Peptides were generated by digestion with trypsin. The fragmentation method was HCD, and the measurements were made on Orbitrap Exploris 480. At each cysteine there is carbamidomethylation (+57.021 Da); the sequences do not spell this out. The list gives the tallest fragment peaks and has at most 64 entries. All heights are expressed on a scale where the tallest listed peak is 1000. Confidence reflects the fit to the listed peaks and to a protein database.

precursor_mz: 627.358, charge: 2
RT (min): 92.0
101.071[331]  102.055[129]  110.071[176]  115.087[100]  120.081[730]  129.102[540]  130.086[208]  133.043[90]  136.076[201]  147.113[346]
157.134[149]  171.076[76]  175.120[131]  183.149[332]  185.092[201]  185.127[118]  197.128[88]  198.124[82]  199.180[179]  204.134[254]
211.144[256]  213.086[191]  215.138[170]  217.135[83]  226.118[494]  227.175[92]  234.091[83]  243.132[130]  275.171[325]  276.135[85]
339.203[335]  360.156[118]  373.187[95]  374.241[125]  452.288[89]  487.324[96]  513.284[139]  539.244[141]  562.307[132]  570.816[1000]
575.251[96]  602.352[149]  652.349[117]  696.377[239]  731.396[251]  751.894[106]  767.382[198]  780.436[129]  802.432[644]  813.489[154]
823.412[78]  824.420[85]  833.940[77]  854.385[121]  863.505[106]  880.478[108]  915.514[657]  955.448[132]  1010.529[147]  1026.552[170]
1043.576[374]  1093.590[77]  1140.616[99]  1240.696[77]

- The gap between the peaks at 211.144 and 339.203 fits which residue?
  Difference 128.059, in line with glutamine (Q) (residue mass 128.059).

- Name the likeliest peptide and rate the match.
  LPQLAEDIVAGK
P(correct): 99%

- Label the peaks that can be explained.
    570.816 y11 2+
  915.514 y9
  802.432 y8
  129.102 y1-H2O
  226.118 internal-PQ
  1043.576 y10
  147.113 y1
  339.203 b3
  183.149 a2
  101.071 immonium Q
  275.171 y3
  211.144 b2
  204.134 y2
  731.396 y7
  130.086 y1-NH3
  1026.552 y10-NH3
  602.352 y6
  157.134 internal-LA-CO
  513.284 y10-H2O 2+
  562.307 y11-NH3 2+
  102.055 immonium E
  374.241 y4
  185.127 internal-LA
  880.478 b8
  1140.616 y11
  487.324 y5
  452.288 b4
  198.124 internal-PQ-CO

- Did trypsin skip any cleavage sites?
  No.